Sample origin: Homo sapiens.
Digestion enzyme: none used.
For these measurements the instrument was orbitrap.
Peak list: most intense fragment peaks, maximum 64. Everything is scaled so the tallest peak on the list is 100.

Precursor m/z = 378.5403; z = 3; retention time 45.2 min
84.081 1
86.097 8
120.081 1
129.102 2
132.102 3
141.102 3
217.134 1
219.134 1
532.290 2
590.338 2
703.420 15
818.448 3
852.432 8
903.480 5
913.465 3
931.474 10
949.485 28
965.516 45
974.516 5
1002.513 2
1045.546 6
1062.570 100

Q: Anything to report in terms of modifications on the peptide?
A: No, none to report.

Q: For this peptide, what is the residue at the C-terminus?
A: Leucine or isoleucine, written L/I.

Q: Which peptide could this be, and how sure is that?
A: APFDRRATSL
Conf.: high, 99%
Other possibilities: none

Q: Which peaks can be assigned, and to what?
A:
m/z 86.097: immonium L/I
m/z 120.081: immonium F
m/z 132.102: y1
m/z 141.102: a2
m/z 219.134: y2
m/z 703.420: y6
m/z 818.448: y7
m/z 965.516: y8
m/z 974.516: a9
m/z 1002.513: b9
m/z 1045.546: y9-NH3
m/z 1062.570: y9

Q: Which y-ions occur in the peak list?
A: y1, y2, y6, y7, y8 and y9.

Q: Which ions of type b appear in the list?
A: b9.

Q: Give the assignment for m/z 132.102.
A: Ion: y1. m/z: 132.102. Corresponds to the last residue (L), charge 1+.